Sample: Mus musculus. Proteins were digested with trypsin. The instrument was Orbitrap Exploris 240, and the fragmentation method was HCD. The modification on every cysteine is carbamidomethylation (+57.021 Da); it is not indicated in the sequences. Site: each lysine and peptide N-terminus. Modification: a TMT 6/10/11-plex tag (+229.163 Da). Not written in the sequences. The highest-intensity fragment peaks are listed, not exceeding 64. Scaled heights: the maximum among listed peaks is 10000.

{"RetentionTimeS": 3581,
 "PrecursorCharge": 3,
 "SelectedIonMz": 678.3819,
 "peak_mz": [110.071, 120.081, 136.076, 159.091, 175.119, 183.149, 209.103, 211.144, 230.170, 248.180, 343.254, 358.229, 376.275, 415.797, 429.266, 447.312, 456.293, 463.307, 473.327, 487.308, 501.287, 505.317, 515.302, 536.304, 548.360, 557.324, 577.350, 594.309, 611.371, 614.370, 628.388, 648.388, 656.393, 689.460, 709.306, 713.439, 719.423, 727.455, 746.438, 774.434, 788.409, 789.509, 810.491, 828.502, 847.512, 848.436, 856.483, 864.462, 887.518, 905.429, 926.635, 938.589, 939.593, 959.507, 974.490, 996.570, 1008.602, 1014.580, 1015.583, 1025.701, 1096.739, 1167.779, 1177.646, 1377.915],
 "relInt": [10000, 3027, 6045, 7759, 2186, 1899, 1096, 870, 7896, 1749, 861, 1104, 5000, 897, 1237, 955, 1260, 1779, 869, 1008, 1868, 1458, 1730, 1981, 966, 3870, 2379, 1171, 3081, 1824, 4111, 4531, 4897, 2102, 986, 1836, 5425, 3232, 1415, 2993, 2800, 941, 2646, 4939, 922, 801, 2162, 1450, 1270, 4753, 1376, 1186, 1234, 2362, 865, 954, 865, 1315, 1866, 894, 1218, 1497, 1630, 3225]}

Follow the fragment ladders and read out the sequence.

Precursor m/z 678.3819 at 3+ works out to 2032.124 Da neutral mass.

y series, read from the C-terminus, beginning at water plus a proton (19.018):
y1 376.275: +357.257 = K(+229.16)
y2 463.307: +87.032 = S
y3 577.350: +114.043 = N
y4 648.388: +71.038 = A
y5 719.423: +71.035 = A
y6 856.483: +137.060 = H
From the end of the y ladder to the whole peptide (MH+): 1176.65 = a stretch that the mass alone does not identify

b ions read from the N-terminal end; the starting point is a proton (1.007):
b(n) 515.302: +514.295 = maybe E + R, or V + W, after taking off the terminal +229.16; order not shown
b(n) 628.388: +113.086 = L/I
b(n) 727.455: +99.067 = V
b(n) 828.502: +101.047 = T
b(n) 1014.580: +186.078 = W
b(n) 1177.646: +163.066 = Y

From these steps alone: [514.295]LVTWYHAANSK. L stands for leucine or isoleucine, which have the same mass.

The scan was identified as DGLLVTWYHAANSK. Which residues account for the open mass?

514.295 Da is (tmt)-DGL, whose residues add up to 514.295.
Peptide mass: 2032.115 Da (calculated).

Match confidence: very high
Marked peaks: {"Imm-H": 110.071, "Imm-Y": 136.076, "Imm-W": 159.091, "int(HA)": 209.103, "cleaved tag": 230.170, "y(1)": 376.275, "y(2)": 463.307, "a(3)": 487.308, "b(3)": 515.302, "y(3)": 577.350, "y(8)-H2O++": 594.309, "b(4)": 628.388, "y(4)": 648.388, "y(5)": 719.423, "b(5)": 727.455, "b(6)-H2O": 810.491, "b(6)": 828.502, "y(6)": 856.483, "b(7)-H2O": 996.570, "b(7)": 1014.580, "b(8)": 1177.646}
Probable second peptide in the scan: LGPNYLQIPVNCPYR [z=3] - y(1) 175.119, b(4) 611.371, y(5) 709.306, b(5) 774.434, b(6) 887.518, y(7) 905.429, b(7) 1015.583